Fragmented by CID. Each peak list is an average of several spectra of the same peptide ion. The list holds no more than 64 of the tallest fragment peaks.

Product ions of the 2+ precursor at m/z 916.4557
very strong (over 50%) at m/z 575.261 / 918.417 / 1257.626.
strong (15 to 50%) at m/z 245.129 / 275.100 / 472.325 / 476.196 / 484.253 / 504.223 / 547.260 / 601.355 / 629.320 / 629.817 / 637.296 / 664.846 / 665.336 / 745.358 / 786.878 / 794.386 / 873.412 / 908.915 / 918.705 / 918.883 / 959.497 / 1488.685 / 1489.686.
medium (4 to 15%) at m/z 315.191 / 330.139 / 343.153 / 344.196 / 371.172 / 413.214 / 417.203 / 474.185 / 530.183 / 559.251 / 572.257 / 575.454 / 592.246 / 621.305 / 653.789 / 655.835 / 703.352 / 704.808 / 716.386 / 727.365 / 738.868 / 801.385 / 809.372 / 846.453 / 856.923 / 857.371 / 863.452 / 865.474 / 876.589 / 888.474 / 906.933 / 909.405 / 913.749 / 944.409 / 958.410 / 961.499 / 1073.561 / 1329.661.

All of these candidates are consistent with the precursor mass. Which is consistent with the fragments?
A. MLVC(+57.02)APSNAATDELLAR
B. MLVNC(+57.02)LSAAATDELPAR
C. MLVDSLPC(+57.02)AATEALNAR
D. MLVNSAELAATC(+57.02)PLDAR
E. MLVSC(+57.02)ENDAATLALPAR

A, MLVC(+57.02)APSNAATDELLAR. In terms of matched b and y ions, the counts are 17 for A, 6 for B, 4 for C, 5 for D and 6 for E.

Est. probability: 99%
Assigned peaks: 1257.626 [y_12], 575.261 [b_5], 794.386 [y_15++], 959.497 [y_9], 873.412 [b_8], 504.223 [b_4], 629.817 [y_12++ isotope], 601.355 [y_5], 1489.686 [y_14 isotope], 472.325 [y_4], 664.846 [y_13++], 1488.685 [y_14], 629.320 [y_12++], 245.129 [b_2], 547.260 [a_5], 655.835 [y_13-H2O++], 344.196 [b_3], 888.474 [y_8], 944.409 [b_9], 716.386 [y_6], 1073.561 [y_10]